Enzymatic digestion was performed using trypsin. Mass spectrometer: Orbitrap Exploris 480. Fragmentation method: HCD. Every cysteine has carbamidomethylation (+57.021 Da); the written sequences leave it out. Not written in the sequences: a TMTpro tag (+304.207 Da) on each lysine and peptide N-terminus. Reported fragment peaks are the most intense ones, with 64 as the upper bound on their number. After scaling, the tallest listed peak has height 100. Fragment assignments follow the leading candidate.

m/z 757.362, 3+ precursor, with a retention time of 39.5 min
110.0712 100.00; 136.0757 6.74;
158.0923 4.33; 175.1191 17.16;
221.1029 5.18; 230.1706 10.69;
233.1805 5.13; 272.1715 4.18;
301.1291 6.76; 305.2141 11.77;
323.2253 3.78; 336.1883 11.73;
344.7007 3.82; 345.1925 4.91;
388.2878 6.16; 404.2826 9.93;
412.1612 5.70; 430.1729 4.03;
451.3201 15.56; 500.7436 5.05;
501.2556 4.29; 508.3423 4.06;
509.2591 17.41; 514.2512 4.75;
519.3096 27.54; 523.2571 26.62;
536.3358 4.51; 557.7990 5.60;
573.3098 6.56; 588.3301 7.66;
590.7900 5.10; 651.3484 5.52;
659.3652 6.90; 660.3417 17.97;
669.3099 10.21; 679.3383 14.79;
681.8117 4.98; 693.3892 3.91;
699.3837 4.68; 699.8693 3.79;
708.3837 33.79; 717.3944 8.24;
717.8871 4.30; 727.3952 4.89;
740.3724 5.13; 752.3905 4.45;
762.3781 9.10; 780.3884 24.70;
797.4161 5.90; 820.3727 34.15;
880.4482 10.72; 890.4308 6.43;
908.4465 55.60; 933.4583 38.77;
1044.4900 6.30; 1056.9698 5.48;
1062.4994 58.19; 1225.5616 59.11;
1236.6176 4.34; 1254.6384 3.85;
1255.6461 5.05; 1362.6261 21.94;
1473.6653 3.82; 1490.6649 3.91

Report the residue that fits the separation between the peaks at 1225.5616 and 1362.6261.
The separation is 137.0645, consistent with histidine (H) at residue mass 137.0589.

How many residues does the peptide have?
Residues: 16.

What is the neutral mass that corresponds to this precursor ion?
2269.064 Da, which is the difference m/z − 1.00728 multiplied by 3.

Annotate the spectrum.
110.0712  immonium H
136.0757  immonium Y
158.0923  y1-NH3
175.1191  y1
301.1291  HY internal
305.2141  cleaved tag
404.2826  b1
412.1612  HYE-H2O internal
430.1729  HYE internal
514.2512  b6-H2O(2+)
519.3096  b2
523.2571  b6(2+)
573.3098  y5
651.3484  a3
660.3417  y6
669.3099  b8(2+)
679.3383  b3
681.8117  y11(2+)
752.3905  a4
762.3781  b4-H2O
780.3884  b4
820.3727  y7
880.4482  a5
890.4308  b5-H2O
908.4465  b5
933.4583  y8
1044.4900  y9-H2O
1062.4994  y9
1225.5616  y10
1362.6261  y11
1473.6653  y12-NH3

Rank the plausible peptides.
1) VDCTQHYELCSGNQVR | secure